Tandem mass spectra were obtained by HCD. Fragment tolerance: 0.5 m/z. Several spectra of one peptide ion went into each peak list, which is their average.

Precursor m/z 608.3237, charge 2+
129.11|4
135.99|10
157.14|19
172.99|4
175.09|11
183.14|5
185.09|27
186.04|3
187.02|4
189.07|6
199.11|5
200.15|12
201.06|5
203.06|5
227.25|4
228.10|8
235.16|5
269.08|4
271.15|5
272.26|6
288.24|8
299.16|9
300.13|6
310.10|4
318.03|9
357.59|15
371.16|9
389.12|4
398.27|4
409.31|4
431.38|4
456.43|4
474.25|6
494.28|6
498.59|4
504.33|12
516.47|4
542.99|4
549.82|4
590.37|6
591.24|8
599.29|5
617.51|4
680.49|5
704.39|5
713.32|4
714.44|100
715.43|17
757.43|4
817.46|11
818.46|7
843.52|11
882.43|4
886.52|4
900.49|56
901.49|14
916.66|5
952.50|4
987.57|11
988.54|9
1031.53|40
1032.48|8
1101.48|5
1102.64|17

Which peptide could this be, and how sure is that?
LAMGEPISEIR [near certain]

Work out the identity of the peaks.
714.44	y6
900.49	y8
1031.53	y9
185.09	b2
157.14	a2 or y1-H2O
715.43	y6 isotope
1102.64	y10
357.59	y6^2+
901.49	y8 isotope
504.33	y4
175.09	y1
843.52	y7
299.16	b3-NH3
288.24	y2 or a3
1032.48	y9 isotope
474.25	a5
271.15	y2-NH3
882.43	y8-H2O
617.51	y5
516.47	y9^2+

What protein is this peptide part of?
UPF0313 protein YgiQ (ygiQ, Q46861), residues 208 to 218.